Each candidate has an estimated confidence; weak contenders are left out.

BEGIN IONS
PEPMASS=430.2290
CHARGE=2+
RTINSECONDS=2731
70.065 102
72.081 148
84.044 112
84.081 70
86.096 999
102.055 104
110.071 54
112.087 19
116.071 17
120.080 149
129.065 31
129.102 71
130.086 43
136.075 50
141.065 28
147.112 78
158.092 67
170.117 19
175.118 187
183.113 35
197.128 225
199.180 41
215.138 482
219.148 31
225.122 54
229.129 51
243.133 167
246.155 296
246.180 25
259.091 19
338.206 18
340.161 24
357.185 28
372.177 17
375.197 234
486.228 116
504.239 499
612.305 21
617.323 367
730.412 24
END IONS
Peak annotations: 86.096 = imm. L/I, 504.239 = y4, 215.138 = a2, 617.323 = y5, 246.155 = y2, 375.197 = y3, 175.118 = y1, 243.133 = b2, 486.228 = y4-18, 84.044 = imm. E-18, 102.055 = a1, 158.092 = y1-17, 225.122 = b2-18, 229.129 = y2-17, 357.185 = y3-18, 730.412 = y6, 259.091 = internal EE, 112.087 = imm. R-17, 338.206 = b3-18, 372.177 = internal LEE
Top candidate: ELLEEAR
How sure: 99%
Chemical formula: C36H62N10O14; Theoretical neutral mass: 858.4447 Da; Error: -1.5 ppm; Share of listed intensity explained: 75%; Backbone bonds with an ion: 6 of 6; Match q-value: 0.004; Observed mass: 858.443 Da; Order not shown by the fragments: none

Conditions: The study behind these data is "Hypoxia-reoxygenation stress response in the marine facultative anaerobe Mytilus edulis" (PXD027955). Derived from Mytilus edulis. The digest was prepared with trypsin. Acquired on Q Exactive.